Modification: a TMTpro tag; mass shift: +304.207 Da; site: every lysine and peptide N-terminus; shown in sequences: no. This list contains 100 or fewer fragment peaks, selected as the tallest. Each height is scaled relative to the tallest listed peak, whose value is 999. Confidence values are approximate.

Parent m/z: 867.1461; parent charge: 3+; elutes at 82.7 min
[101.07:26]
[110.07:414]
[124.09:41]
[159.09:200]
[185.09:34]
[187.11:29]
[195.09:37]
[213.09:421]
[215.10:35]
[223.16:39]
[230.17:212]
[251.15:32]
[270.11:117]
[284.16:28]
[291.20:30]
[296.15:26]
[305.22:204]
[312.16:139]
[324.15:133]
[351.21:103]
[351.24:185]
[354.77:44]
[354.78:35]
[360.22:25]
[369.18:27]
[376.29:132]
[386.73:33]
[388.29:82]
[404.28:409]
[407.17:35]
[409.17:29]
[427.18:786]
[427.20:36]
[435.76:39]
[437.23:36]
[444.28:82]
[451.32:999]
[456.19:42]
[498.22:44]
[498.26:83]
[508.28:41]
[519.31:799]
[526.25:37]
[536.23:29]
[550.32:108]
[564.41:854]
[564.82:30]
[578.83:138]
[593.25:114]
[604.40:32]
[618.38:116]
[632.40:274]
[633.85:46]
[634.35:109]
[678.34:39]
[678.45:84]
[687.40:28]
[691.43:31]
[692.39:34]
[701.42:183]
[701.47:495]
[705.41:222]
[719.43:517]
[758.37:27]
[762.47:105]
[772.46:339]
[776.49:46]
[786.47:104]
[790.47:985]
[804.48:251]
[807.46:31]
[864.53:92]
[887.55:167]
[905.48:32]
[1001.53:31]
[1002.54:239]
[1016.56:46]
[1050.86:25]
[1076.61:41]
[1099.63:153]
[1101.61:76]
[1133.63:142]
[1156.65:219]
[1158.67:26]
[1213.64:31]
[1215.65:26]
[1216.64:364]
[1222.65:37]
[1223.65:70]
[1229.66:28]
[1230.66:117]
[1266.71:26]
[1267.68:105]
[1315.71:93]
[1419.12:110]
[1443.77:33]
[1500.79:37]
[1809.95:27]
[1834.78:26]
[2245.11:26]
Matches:
1) VDISAPDVDVQGPDWHLK: 0.99
Modifications: only the fixed ones; Precursor error: +8.7 ppm; Bonds covered: 15 of 17; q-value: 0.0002; Organism: Mus musculus; Order not fixed by the main ion series: P6-D7, P13-D14
Annotated peaks:
  101.07 immonium Q
  110.07 immonium H
  159.09 immonium W
  185.09 int PD-CO
  187.11 int DV-CO
  213.09 int PD
  215.10 int DV
  223.16 int HL-CO
  251.15 int HL
  270.11 int GPD
  296.15 int WH-CO
  305.22 whole tag
  312.16 int PDV
  324.15 int WH
  351.24 y_3++
  376.29 a_1
  404.28 b_1
  427.18 int PDVD
  435.76 y_4-NH3++
  437.23 int WHL
  444.28 y_4++
  451.32 y_1
  456.19 int GPDW
  519.31 b_2
  526.25 int PDVDV
  536.23 int PDWH
  550.32 y_6++
  564.41 y_2
  578.83 y_7++
  604.40 a_3
  632.40 b_3
  633.85 y_8-H2O++
  634.35 y_8-NH3++
  691.43 a_4
  692.39 y_9++
  701.42 b_4-H2O
  701.47 y_3
  719.43 b_4
  762.47 a_5
  772.46 b_5-H2O
  790.47 b_5
  887.55 y_4
  905.48 y_13++
  1002.54 b_7
  1099.63 y_6
  1101.61 b_8
  1156.65 y_7
  1216.64 b_9
  1266.71 y_8-H2O
  1267.68 y_8-NH3
  1315.71 b_10
  1443.77 b_11
  1500.79 b_12
  1809.95 y_13

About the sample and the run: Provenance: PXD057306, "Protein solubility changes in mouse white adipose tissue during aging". Sample: Mus musculus. Sample details: run type: fraction series; material: white adipose tissue; fraction: basic pH reverse phase fraction 34. Cleaved with trypsin. Spectra from Q Exactive HF, fragmentation method HCD.